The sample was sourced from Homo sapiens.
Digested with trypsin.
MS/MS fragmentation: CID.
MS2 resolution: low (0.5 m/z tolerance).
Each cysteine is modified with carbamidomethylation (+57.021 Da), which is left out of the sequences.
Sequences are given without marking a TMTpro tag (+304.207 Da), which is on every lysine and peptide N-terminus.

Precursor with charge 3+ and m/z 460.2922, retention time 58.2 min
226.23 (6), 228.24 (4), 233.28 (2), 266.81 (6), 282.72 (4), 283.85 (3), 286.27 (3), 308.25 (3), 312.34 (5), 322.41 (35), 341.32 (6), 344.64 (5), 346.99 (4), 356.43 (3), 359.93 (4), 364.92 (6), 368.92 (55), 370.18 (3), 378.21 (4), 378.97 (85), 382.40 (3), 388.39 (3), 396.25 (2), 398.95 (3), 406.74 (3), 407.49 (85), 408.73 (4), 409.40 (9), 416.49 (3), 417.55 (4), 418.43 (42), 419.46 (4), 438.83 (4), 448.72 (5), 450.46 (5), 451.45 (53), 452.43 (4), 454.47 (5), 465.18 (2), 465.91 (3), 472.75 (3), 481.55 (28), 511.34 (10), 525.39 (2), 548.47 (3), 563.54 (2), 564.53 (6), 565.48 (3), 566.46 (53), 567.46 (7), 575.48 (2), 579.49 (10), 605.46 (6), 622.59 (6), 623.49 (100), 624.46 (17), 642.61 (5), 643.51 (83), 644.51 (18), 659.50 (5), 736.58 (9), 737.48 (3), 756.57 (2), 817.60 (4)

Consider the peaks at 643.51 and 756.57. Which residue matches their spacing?
A residue mass of 113.08, that of leucine or isoleucine (L/I), matches the observed gap of 113.06.

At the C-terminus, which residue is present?
Lysine, i.e. K.

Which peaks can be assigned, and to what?
451.45 [y1 +K]; 566.46 [y2 +D]; 623.49 [y3 +G]; 736.58 [y4 +I]; 368.92 [y4²⁺]; 481.55 [y6²⁺ +PQ]; 418.43 [b1 +I]; 643.51 [b3 +PQ]; 322.41 [b3²⁺]; 756.57 [b4 +I]; 378.97 [b4²⁺]; 407.49 [b5²⁺ +G]; 548.47 [y2-H2O]; 605.46 [y3-H2O]; 419.46 [b1 13C]; 452.43 [y1 13C]; 567.46 [y2 13C]; 624.46 [y3 13C]; 644.51 [b3 13C]; 737.48 [y4 13C]

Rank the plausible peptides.
IPQIGDK - 99%

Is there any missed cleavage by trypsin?
No missed cleavages.

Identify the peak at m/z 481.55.
At m/z 481.55: y6²⁺, corresponding to the last 6 residues (PQIGDK), charge 2+.

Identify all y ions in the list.
y1, y2, y3, y4 and y6.

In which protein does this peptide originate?
DNA-directed RNA polymerase II subunit RPB2 (POLR2B, P30876), residues 928 to 934.